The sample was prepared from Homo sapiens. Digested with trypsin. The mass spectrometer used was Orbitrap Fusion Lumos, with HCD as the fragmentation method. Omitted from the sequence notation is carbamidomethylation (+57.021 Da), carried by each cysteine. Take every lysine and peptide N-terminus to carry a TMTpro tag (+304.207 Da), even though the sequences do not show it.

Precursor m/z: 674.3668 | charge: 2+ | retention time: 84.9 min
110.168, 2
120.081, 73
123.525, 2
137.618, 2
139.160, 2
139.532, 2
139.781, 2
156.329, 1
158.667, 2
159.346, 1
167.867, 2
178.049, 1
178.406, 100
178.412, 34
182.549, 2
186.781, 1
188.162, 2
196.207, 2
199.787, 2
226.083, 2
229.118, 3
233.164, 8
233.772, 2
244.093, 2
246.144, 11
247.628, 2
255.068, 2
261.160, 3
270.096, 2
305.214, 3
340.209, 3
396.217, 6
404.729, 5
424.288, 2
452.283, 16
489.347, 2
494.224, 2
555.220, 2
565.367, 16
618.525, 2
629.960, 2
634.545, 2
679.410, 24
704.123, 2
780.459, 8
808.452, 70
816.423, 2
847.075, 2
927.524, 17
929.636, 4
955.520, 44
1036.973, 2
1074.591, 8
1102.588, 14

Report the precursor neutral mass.
1346.719 Da, from (m/z − 1.00728) × 2.

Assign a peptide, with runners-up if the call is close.
* FLNEFFLN (99%)

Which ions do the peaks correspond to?
246.144: y2, 452.283: b1, 565.367: b2, 679.410: b3, 808.452: b4, 955.520: b5, 1102.588: b6, 229.118: y2-NH3, 424.288: a1, 780.459: a4, 927.524: a5, 1074.591: a6, 226.083: internal NE-H2O, 233.164: internal FL-CO, 244.093: internal NE, 261.160: internal FL, 120.081: imm(F), 305.214: intact tag

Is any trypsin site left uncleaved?
It has none.

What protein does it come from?
Cysteine--tRNA ligase, cytoplasmic (CARS1, P49589), residues 458 to 465.